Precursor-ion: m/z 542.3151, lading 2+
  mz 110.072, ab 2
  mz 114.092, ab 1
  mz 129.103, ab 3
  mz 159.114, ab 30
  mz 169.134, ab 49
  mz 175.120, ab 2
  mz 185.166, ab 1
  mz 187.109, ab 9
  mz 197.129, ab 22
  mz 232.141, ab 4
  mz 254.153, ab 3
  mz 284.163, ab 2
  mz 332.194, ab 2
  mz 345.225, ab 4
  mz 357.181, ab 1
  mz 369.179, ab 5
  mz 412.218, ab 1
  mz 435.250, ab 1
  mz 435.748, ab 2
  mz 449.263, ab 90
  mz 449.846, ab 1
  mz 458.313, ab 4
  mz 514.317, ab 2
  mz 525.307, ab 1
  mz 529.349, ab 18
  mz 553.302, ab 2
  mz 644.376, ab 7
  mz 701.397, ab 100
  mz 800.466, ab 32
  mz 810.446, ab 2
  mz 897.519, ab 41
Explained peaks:
159.114,a2
169.134,int VP-CO
175.120,y1
187.109,b2
197.129,int VP
232.141,y2
254.153,int PVG
284.163,b3
345.225,y3
357.181,int GDAL
369.179,int PVGD
449.263,y9(2+)
458.313,y4
529.349,y5
553.302,int PVGDAL
644.376,y6
701.397,y7
800.466,y8
897.519,y9
Peptide: SVPVGDALIGR [99%]
Monoisotopic mass: 1082.6084 Da; Precursor error: +6.7 ppm; Intensity explained: 96%; Cleavage: one end was not made by the enzyme; Residues the ladder does not order: S1-V2

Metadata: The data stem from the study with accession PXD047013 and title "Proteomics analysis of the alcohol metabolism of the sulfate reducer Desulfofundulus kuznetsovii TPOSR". The sample is from Desulfofundulus sp. TPOSR. Recorded for this sample: strain: TPOSR (DSM 110707); genome: GCF_011393055.1; material: cells; treatment: methanol (20 mM) as electron donor; time: mid-exponential phase. Peptides were generated by digestion with trypsin. Spectra were recorded on Orbitrap Exploris 480 using HCD fragmentation.